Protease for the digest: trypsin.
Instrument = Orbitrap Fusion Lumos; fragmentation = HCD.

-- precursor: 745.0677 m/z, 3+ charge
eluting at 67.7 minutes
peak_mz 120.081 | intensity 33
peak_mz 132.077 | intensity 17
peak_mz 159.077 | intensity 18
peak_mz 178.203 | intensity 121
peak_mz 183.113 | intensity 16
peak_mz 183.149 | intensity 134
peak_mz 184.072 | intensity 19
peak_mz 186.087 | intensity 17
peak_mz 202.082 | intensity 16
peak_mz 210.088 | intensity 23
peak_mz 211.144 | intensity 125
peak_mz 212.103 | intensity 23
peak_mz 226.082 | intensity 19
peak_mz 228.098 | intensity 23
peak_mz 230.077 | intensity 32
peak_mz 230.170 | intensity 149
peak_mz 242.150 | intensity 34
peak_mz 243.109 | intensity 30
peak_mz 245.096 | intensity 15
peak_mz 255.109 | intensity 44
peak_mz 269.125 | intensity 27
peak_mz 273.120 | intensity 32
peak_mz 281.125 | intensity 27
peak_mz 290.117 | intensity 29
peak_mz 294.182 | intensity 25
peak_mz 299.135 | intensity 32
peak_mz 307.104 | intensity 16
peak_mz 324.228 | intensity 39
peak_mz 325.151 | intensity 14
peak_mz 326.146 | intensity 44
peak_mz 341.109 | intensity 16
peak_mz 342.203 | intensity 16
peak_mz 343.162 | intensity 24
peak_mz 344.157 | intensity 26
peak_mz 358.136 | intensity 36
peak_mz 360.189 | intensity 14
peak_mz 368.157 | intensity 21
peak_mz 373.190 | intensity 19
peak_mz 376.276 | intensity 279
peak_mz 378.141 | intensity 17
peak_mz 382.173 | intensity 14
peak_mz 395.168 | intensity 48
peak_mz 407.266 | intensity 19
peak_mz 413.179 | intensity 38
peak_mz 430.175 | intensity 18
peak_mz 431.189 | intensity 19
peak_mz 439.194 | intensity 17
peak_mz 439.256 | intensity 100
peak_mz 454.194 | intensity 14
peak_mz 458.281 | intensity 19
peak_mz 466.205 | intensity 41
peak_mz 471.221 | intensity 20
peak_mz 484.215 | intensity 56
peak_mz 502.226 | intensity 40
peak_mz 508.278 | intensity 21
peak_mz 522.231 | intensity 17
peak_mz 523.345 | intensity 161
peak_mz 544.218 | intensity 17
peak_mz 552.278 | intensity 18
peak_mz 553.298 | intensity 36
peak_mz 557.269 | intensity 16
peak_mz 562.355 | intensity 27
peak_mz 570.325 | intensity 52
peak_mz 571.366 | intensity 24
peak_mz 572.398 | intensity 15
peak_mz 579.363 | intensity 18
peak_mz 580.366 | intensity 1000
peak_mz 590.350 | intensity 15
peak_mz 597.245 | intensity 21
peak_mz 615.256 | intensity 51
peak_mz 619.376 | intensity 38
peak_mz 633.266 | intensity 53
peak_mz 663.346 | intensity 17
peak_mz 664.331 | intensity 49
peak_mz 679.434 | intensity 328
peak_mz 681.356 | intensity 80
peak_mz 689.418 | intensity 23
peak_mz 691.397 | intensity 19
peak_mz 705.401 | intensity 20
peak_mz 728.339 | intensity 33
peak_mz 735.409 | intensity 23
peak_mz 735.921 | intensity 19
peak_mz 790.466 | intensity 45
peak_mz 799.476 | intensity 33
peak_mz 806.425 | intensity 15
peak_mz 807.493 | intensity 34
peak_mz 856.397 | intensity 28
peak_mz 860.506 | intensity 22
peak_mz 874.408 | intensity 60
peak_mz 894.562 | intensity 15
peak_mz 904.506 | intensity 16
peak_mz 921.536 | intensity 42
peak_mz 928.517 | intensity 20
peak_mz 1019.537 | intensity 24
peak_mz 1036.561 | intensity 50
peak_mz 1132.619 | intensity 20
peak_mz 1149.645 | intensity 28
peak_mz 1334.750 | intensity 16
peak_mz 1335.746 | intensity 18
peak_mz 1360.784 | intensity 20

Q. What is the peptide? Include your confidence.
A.
#1 AGGSASAMLQPLLDNQVGFK(tmt) | 99%

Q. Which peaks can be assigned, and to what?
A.
580.366: y(3)
679.434: y(4)
376.276: y(1)
523.345: y(2)
230.170: cleaved tag
183.149: int PL-28
211.144: int PL
439.256: int PLLD
681.356: int PLLDNQ
874.408: b(10)
484.215: b(7)-18
633.266: b(8)
615.256: b(8)-18
1036.561: y(7)
790.466: y(5)-17
326.146: b(5)-18
255.109: b(4)-18
921.536: y(6)
502.226: b(7)
324.228: int PLL
413.179: b(6)-18
358.136: int DNQ
553.298: int PLLDN
807.493: y(5)
242.150: int LQ
728.339: b(9)-18
120.081: immonium F
230.077: int DN
273.120: b(4)
243.109: int NQ
290.117: int SAM
1149.645: y(8)
856.397: b(10)-18
562.355: y(3)-18
344.157: b(5)
343.162: int LDN
1019.537: y(7)-17
1132.619: y(8)-17
471.221: int LDNQ
184.072: int GGS-18
431.189: b(6)
373.190: int MLQ
159.077: int SA
186.087: b(3)
202.082: int GGS
342.203: int LLD
904.506: y(6)-17

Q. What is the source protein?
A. Proteasome subunit beta type-1 (Psmb1, O09061), residues 164 to 183.